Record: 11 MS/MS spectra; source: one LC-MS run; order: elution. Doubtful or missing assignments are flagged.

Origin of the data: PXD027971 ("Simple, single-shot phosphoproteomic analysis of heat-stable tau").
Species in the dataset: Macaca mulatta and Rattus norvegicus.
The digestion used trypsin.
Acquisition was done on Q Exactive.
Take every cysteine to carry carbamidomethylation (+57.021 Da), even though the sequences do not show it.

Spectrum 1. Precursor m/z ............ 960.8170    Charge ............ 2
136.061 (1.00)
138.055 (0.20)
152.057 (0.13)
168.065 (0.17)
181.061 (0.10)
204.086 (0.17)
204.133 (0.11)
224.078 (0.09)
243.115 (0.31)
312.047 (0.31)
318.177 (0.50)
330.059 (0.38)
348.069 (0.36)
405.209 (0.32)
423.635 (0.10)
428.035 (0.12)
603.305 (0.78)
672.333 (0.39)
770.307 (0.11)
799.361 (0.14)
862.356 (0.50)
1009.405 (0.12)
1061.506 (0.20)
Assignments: 603.305 (y_7); 318.177 (y_4); 672.333 (y_8-H3PO4); 405.209 (y_5); 1009.405 (y_10-NH3); 770.307 (y_8); 204.133 (y_2)
Top candidate: S(+79.97)QSS(+79.97)DTEQQS(+79.97)PTSGGGK (25%); S(+79.97)QS(+79.97)SDTEQQS(+79.97)PTSGGGK (25%); SQS(+79.97)S(+79.97)DTEQQS(+79.97)PTSGGGK (15%); S(+79.97)QSSDT(+79.97)EQQS(+79.97)PTSGGGK (10%)
The doubt is over which residue is modified.
Observed mass: 1919.619 Da

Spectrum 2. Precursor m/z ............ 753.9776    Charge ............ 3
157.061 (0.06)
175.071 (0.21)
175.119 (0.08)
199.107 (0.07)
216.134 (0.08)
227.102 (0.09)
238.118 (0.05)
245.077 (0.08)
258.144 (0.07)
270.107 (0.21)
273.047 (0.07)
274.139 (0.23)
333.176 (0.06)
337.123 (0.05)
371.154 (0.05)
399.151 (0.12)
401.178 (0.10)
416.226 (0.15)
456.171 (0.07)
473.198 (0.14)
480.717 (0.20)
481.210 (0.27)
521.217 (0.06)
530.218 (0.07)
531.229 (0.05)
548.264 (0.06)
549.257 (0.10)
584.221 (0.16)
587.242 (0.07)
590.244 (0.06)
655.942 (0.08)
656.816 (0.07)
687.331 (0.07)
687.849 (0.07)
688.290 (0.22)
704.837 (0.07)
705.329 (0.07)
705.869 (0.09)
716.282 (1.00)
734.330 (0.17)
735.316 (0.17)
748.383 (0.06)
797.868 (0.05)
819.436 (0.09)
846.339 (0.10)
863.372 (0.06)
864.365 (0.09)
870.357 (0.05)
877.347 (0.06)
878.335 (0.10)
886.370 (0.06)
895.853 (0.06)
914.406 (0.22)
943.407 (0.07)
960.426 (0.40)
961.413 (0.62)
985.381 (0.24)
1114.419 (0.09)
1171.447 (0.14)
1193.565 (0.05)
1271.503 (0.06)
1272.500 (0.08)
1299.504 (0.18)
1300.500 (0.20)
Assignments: 716.282 (b_6); 960.426 (y_9); 985.381 (b_9); 688.290 (a_6); 270.107 (int PGD); 480.717 (y_9++); 1300.500 (b_12 isotope); 1299.504 (b_12); 734.330 (y_7); 1171.447 (b_11); 399.151 (int EPGD); 846.339 (y_8-NH3); 401.178 (b_3); 1114.419 (b_10); 1272.500 (a_12 isotope); 943.407 (y_9-NH3); 456.171 (int PGDEG); 258.144 (y_2-H2O); 587.242 (b_5); 530.218 (b_4); 1271.503 (a_12); 548.264 (y_5); 863.372 (y_8); 870.357 (b_8)
Top candidate: REDEGEPGDEGQPEGEGSQEK selected as M+1 (80%); REDEGEPGDEGQ(+0.98)PEGEGSQEK (5%)
Protein: Transcription elongation factor A like 5 (TCEAL5, F6XD25); Taxon: Macaca mulatta; Observed mass: 2258.911 Da (M+1 peak)

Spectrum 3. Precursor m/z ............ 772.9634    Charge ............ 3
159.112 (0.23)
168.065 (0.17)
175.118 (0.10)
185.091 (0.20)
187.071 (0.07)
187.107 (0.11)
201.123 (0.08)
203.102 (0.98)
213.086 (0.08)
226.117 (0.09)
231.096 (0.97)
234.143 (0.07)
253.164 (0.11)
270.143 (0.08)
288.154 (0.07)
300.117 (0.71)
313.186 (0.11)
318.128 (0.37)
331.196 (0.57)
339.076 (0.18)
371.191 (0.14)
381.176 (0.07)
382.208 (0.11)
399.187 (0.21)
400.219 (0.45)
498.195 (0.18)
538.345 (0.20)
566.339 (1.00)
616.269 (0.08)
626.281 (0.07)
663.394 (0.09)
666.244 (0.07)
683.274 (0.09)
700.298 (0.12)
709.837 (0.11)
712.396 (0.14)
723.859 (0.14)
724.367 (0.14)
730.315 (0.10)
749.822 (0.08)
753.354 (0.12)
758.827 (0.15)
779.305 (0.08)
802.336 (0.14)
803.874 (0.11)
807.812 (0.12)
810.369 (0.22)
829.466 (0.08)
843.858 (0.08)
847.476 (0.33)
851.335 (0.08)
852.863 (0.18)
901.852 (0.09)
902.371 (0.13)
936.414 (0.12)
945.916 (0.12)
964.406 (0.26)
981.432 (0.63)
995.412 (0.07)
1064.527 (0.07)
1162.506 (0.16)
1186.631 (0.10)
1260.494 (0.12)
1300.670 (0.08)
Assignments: 203.102 (a_2); 231.096 (b_2); 300.117 (b_3-H2O); 331.196 (y_3); 400.219 (y_4-H3PO4); 318.128 (b_3); 159.112 (int SV-CO); 810.369 (y_7); 399.187 (b_4-H2O); 185.091 (int PS); 498.195 (y_4); 1162.506 (y_11-H3PO4); 712.396 (y_7-H3PO4); 936.414 (y_9-H3PO4); 1260.494 (y_11); 807.812 (y_15-H3PO4++); 187.107 (int SV); 313.186 (y_3-H2O); 901.852 (y_17-H3PO4++); 779.305 (y_14-H3PO4++); 201.123 (int VT); 851.335 (y_16-H3PO4++); 213.086 (b_2-H2O); 270.143 (int SVT-H2O); 187.071 (int EG); 288.154 (int SVT); 626.281 (y_5); 234.143 (y_2)
Top candidate: TESVTSGPMS(+79.97)PEGS(+79.97)PSKS(+79.97)PSK (98%)
Mods: phosphorylation on S10, phosphorylation on S14 and phosphorylation on S18; Error: +0.5 ppm; Intensity explained: 54%; Cleavages seen: 8 of 20; Protein: Adducin 2 (ADD2, F7CGX1); Taxon: Macaca mulatta; Observed mass: 2315.868 Da

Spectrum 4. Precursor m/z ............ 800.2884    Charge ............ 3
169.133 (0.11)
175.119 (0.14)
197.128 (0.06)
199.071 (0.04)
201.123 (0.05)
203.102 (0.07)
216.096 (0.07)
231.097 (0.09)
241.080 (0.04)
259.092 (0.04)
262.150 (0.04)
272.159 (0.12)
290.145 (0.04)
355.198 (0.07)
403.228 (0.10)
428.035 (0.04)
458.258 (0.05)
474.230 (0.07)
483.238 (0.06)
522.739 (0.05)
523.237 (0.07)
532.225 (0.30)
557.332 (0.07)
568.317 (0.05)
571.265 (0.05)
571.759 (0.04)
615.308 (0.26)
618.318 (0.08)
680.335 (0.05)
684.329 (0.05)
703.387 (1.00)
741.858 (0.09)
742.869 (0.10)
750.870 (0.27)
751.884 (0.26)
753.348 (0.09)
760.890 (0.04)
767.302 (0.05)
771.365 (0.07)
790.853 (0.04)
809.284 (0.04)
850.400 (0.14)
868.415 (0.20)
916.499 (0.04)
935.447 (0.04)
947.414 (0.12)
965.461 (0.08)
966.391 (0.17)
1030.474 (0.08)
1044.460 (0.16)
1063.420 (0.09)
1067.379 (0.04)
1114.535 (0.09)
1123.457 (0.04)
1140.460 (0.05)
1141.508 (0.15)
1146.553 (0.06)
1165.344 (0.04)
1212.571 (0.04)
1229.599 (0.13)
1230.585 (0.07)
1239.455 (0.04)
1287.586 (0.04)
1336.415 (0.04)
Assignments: 532.225 (y_9++); 615.308 (y_5); 868.415 (y_8-H3PO4); 966.391 (y_8); 175.119 (y_1); 403.228 (y_3); 231.097 (b_2); 965.461 (y_9-H3PO4); 771.365 (y_7-H3PO4); 203.102 (a_2); 483.238 (y_9-H3PO4++); 684.329 (y_6-H3PO4); 1336.415 (b_11); 1165.344 (b_9); 290.145 (y_2)
Top candidate: TEARS(+79.97)S(+79.97)DEENGPPSS(+79.97)PDLDR (60%); TEARS(+79.97)S(+79.97)DEENGPPS(+79.97)SPDLDR (20%)
The doubt is over which residue is modified.
Observed mass: 2397.843 Da

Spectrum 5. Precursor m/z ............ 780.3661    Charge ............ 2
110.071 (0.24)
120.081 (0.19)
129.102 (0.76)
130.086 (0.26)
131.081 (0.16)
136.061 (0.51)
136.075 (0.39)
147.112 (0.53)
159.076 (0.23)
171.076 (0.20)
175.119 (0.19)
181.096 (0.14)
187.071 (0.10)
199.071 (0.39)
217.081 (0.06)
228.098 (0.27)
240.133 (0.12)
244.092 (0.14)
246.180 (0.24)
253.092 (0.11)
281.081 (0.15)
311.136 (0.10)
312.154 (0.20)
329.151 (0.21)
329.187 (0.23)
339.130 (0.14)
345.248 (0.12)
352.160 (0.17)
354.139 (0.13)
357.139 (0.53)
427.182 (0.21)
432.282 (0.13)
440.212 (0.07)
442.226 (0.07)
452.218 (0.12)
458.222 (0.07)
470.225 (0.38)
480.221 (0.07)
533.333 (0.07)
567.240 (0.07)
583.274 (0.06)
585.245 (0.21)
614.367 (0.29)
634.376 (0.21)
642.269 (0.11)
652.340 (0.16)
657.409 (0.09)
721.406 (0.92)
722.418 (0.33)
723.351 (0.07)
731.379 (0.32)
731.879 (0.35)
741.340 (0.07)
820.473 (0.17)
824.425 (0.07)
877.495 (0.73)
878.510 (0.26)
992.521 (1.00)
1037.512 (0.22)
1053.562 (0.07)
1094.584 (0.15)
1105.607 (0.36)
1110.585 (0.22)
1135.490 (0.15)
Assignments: 992.521 (y_10); 721.406 (y_7); 129.102 (y_1-H2O); 877.495 (y_9); 147.112 (y_1); 357.139 (b_4-H3PO4); 470.225 (b_5-H3PO4); 1105.607 (y_11); 731.879 (precursor-H3PO4++ isotope); 731.379 (precursor-H3PO4++); 228.098 (b_3-H3PO4); 130.086 (y_1-NH3); 246.180 (y_2); 159.076 (b_2); 634.376 (y_6); 585.245 (b_6-H3PO4); 820.473 (y_8); 652.340 (y_13-H3PO4++); 131.081 (a_2); 432.282 (y_4); 345.248 (y_3); 642.269 (b_7-H3PO4); 741.340 (b_8-H3PO4)
Top candidate: SAS(+79.97)ELN(+0.98)GVSTTSVVK (90%)
Mods: phosphorylation on S3 and deamidation on N6; Error: +3.1 ppm; Intensity explained: 55%; Cleavages seen: 11 of 14; Protein: SH3 domain containing GRB2 like 3, endophilin A3 (SH3GL3, A0A5F7ZHJ2); Taxon: Macaca mulatta; Observed mass: 1558.718 Da

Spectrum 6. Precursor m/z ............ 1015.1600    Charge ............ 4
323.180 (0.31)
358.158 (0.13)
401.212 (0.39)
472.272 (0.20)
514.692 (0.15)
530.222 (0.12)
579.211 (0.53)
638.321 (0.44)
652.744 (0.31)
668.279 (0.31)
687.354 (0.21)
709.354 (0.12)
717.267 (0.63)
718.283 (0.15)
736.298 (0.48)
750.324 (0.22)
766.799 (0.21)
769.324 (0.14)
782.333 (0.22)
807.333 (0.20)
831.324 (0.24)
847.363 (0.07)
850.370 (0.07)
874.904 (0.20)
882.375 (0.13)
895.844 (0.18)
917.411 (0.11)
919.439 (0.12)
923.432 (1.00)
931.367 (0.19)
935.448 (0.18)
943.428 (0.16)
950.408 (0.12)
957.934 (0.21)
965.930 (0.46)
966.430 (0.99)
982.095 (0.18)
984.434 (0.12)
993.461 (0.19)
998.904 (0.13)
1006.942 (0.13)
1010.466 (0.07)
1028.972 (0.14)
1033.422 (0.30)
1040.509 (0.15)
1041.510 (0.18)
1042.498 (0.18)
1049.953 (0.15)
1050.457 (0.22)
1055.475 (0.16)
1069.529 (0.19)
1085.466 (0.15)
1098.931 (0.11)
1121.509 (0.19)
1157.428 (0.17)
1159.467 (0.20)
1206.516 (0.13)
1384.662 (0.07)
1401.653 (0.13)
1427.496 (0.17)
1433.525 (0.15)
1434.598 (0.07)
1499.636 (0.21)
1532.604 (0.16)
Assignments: 717.267 (b_11++); 579.211 (b_9++); 736.298 (y_6); 638.321 (y_6-H3PO4); 401.212 (y_3); 668.279 (b_11-H3PO4++); 652.744 (b_10++); 323.180 (b_3-H3PO4); 1033.422 (y_9); 831.324 (b_13++); 750.324 (y_14-H3PO4++); 782.333 (b_13-H3PO4++); 1050.457 (y_20-H3PO4++ isotope); 766.799 (b_12++); 1499.636 (y_14-H3PO4); 807.333 (y_7); 1159.467 (y_11-H3PO4); 931.367 (b_15++); 895.844 (b_14++); 935.448 (y_9-H3PO4); 1157.428 (b_9); 1532.604 (b_12); 718.283 (y_6-H2O); 1433.525 (b_11); 1085.466 (y_21-H3PO4++); 514.692 (b_8++); 1049.953 (y_20-H3PO4++); 1206.516 (b_10-H3PO4); 358.158 (int EVE); 998.904 (y_18++); 882.375 (b_15-H3PO4++); 709.354 (y_7-H3PO4); 530.222 (b_9-H3PO4++); 1098.931 (y_20++); 1434.598 (b_12-H3PO4); 850.370 (y_16-H3PO4++)
Top candidate: RPS(+79.97)PHDEEEFEVEEAAEAQAEPKDGS(+79.97)PEAPAS(+79.97)PER (95%)
Mods: phosphorylation on S3, phosphorylation on S26 and phosphorylation on S32; Error: +3.3 ppm; Intensity explained: 57%; Cleavages seen: 13 of 34; Observed mass: 4056.611 Da

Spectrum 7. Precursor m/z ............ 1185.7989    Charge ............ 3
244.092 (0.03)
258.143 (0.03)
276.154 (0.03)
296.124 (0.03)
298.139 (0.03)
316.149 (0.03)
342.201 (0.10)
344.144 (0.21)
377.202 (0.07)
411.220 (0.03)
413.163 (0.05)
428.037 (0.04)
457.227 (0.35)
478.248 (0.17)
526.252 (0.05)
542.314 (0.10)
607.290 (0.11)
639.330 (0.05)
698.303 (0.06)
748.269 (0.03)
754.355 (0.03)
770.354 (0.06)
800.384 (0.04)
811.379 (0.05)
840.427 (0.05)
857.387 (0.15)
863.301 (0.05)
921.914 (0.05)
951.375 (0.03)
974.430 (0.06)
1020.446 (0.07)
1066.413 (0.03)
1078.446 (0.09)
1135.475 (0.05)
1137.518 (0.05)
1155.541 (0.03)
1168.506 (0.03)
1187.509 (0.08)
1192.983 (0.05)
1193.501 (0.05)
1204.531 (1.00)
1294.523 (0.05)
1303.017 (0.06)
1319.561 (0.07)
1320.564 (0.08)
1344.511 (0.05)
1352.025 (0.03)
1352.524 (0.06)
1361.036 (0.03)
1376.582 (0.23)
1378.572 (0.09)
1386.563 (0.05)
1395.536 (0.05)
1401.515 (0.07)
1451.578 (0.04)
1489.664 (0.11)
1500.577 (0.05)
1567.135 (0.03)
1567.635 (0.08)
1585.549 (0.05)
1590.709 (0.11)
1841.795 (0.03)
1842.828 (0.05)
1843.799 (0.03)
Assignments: 1204.531 (y_10); 457.227 (b_4); 1376.582 (y_12); 344.144 (int LDD); 478.248 (y_4); 857.387 (y_7); 1489.664 (y_13); 1590.709 (y_14); 607.290 (y_5); 342.201 (b_3); 1320.564 (y_11 isotope); 1187.509 (y_10-NH3); 1020.446 (y_8); 1319.561 (y_11); 377.202 (y_3); 1303.017 (y_24-H3PO4++); 770.354 (y_6); 1192.983 (y_22-H3PO4++); 1500.577 (y_27-H3PO4++); 1135.475 (y_21-H3PO4++); 811.379 (b_8-H3PO4); 639.330 (b_6-H3PO4); 276.154 (y_2); 258.143 (y_2-H2O); 1841.795 (y_17); 754.355 (b_7-H3PO4)
Top candidate: LLDDIS(+79.97)N(+0.98)GYDDS(+79.97)EDGGHTLGDPSYSYETTEK selected as M+1 (85%)
Mods: phosphorylation on S6, deamidation on N7 and phosphorylation on S12; Intensity explained: 66%; Cleavages seen: 15 of 30; Observed mass: 3554.375 Da (M+1 peak)

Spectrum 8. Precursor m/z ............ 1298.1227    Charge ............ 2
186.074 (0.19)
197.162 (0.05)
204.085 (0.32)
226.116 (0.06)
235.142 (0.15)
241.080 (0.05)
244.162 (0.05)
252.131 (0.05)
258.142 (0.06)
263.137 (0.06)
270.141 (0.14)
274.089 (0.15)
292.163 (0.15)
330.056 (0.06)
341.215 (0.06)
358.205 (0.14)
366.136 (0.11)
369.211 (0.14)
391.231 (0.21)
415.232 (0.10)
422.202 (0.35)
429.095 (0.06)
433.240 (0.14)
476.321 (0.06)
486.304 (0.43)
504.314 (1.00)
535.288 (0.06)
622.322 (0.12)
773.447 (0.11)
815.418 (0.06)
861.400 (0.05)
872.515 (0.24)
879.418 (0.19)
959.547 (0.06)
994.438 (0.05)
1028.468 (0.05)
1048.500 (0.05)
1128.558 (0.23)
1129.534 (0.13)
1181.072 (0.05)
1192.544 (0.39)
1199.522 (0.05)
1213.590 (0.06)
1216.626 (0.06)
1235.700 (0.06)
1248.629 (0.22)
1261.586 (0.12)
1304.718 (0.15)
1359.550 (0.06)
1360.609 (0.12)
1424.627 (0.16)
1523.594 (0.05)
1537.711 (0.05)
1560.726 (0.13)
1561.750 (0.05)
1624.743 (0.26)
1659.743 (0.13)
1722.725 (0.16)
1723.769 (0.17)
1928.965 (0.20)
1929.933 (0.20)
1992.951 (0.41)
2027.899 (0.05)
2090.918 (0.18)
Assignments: 504.314 (b_4); 486.304 (b_4-H2O); 1992.951 (y_18-H3PO4); 1192.544 (y_10); 422.202 (y_3); 1624.743 (y_14-H3PO4); 872.515 (b_8); 1248.629 (precursor-H3PO4++); 391.231 (b_3); 879.418 (y_7); 2090.918 (y_18); 1424.627 (y_12-H3PO4); 1722.725 (y_14); 1304.718 (b_12-H3PO4); 292.163 (int YK); 235.142 (a_2); 369.211 (int PTAV); 270.141 (int PTA); 358.205 (y_3-CH4SO); 622.322 (y_5); 773.447 (b_7); 959.547 (b_9); 815.418 (y_7-CH4SO); 258.142 (y_2-NH3); 1359.550 (y_11); 476.321 (a_4); 1235.700 (b_11); 263.137 (b_2); 535.288 (y_4); 994.438 (y_8); 252.131 (int PTA-H2O); 861.400 (y_7-H2O); 1537.711 (y_13-H3PO4)
Top candidate: VYKLPTAVSLYS(+79.97)PTDEQSIM(+15.99)QK selected as M+1 (99%)
Mods: phosphorylation on S12 and oxidation on M20; Intensity explained: 64%; Cleavages seen: 13 of 21; Observed mass: 2594.231 Da (M+1 peak)

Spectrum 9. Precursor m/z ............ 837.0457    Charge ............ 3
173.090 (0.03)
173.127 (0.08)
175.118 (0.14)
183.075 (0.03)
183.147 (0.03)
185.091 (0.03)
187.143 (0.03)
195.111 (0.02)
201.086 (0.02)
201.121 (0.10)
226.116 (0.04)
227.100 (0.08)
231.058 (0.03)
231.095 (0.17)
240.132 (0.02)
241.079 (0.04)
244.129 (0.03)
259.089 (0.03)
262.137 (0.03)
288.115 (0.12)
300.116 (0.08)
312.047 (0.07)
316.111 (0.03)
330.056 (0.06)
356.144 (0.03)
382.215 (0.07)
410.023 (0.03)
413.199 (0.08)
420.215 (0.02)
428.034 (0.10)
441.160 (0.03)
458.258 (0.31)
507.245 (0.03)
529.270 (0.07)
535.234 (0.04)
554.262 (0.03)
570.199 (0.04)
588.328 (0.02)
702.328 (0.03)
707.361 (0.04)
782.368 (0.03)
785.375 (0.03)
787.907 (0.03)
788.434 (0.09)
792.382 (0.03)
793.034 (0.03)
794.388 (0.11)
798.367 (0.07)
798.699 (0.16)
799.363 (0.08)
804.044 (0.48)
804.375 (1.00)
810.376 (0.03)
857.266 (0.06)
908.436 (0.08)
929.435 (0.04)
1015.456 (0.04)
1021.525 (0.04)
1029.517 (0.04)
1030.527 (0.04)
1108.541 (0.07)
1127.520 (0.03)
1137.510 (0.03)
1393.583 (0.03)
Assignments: 804.375 (precursor-H3PO4+++ isotope); 804.044 (precursor-H3PO4+++); 175.118 (y_1); 794.388 (y_8); 413.199 (b_8-H3PO4++); 908.436 (y_9); 1108.541 (y_11); 382.215 (b_4-H3PO4); 1021.525 (y_10); 707.361 (y_7); 1127.520 (y_22-H3PO4++); 507.245 (y_5); 554.262 (b_6-H3PO4); 420.215 (y_4)
Top candidate: RGVS(+79.97)GDRDENSFSLNSSLSSSAR selected as M+1 (95%)
Mods: phosphorylation on S4; Intensity explained: 45%; Cleavages seen: 8 of 22; Observed mass: 2508.115 Da (M+1 peak)

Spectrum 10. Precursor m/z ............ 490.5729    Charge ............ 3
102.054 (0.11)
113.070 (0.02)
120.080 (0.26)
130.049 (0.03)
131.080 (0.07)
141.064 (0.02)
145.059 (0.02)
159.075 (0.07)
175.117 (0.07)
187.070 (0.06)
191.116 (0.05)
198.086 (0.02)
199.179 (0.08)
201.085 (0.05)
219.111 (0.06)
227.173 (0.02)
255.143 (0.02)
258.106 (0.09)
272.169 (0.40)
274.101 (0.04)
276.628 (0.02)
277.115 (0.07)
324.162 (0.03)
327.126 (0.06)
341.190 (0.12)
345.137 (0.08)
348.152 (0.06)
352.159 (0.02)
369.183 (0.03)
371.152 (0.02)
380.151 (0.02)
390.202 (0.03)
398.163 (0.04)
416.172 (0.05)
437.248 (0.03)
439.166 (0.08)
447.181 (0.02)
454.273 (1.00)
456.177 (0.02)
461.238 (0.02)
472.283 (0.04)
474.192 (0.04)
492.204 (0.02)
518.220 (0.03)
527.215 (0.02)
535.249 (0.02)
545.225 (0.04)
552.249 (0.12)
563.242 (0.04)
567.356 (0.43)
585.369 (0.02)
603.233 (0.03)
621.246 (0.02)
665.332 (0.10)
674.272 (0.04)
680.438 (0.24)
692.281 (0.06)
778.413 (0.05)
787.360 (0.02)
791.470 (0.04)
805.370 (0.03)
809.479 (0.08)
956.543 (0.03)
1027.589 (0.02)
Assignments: -
Top candidate: no peptide assigned
Observed mass: 1468.697 Da

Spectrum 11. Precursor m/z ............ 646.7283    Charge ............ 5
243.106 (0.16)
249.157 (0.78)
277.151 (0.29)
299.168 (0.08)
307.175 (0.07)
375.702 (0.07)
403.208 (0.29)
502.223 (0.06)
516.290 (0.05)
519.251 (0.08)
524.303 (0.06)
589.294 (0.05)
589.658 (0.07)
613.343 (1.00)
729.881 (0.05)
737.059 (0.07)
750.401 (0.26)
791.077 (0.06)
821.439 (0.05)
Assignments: 613.343 (y_5); 249.157 (a_2); 403.208 (y_3); 277.151 (b_2); 750.401 (y_6); 243.106 (int GQG); 299.168 (int LGQ); 519.251 (b_5); 307.175 (y_5++); 589.658 (y_15+++); 375.702 (y_6++); 502.223 (b_5-NH3); 524.303 (y_9++); 821.439 (y_7); 516.290 (y_4)
Top candidate: YLGQGLQYGS(+79.97)VTDLRHPTDLLAHPLPMR selected as M+1 (40%); YLGQGLQYGSVT(+79.97)DLRHPTDLLAHPLPMR selected as M+1 (20%); YLGQGLQYGSVTDLRHPT(+79.97)DLLAHPLPMR selected as M+1 (15%); YLGQGLQY(+79.97)GSVTDLRHPTDLLAHPLPMR selected as M+1 (10%)
The doubt is over which residue is modified.
Observed mass: 3228.605 Da (M+1 peak)